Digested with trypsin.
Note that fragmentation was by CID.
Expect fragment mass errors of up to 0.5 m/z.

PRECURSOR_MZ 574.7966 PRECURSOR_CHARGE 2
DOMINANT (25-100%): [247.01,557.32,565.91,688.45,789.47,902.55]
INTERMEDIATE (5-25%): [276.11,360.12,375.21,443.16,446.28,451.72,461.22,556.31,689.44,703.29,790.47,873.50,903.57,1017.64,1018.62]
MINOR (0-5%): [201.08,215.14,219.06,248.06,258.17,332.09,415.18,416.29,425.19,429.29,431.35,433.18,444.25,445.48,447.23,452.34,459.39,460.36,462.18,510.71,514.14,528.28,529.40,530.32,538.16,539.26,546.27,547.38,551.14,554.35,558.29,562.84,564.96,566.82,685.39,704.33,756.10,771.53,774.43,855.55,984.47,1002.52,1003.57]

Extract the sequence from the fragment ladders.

The 2+ precursor ion, m/z 574.7966, has neutral mass 1147.579 Da.

y series, read from the C-terminus, beginning at water plus a proton (19.018):
y2 276.11: +257.09 = a gap that could be A + W, or E + K/Q, or R + T
y3 375.21: +99.10 = V
y4 446.28: +71.07 = A
y6 688.45: +242.17 = a gap that could be E + L/I, or K/Q + N
y7 789.47: +101.02 = T
y8 902.55: +113.08 = L/I
y9 1017.64: +115.09 = D
From the final y ion to the whole peptide (MH+): 130.95 = M

Series: b; read from: N-terminus; start: a proton (1.007):
b2 247.01: +246.00 = a gap that could be D + M, or F + V, or M(+15.99) + V
b3 360.12: +113.11 = L/I
b4 461.22: +101.10 = T
b6 703.29: +242.07 = a gap that could be E + L/I, or K/Q + N
b7 774.43: +71.14 = A
b8 873.50: +99.07 = V
b9 1002.52: +129.02 = E
What is left from the last b ion to MH+ less water: 128.06 = K/Q

Partial sequence: MDLT(242.07 Da)AVE(K/Q). Read L as L or I.

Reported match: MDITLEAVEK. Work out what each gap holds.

242.07: LE, 242.127 by calculation
The peptide's calculated mass is 1147.579 Da.

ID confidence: firm
Ion assignments: 219.06 (a2); 247.01 (b2); 258.17 (y2-H2O); 276.11 (y2); 332.09 (a3); 360.12 (b3); 375.21 (y3); 433.18 (a4); 443.16 (b4-H2O); 444.25 (b4-H2O isotope); 446.28 (y4); 447.23 (y4 isotope); 451.72 (y8++); 461.22 (b4); 462.18 (b4 isotope); 546.27 (a5); 556.31 (b5-H2O); 557.32 (y5-H2O); 565.91 (prec-H2O++); 685.39 (b6-H2O); 688.45 (y6); 689.44 (y6 isotope); 703.29 (b6); 704.33 (b6 isotope); 771.53 (y7-H2O); 774.43 (b7); 789.47 (y7); 790.47 (y7 isotope); 855.55 (b8-H2O); 873.50 (b8); 902.55 (y8); 903.57 (y8 isotope); 984.47 (b9-H2O); 1002.52 (b9); 1003.57 (b9 isotope); 1017.64 (y9); 1018.62 (y9 isotope)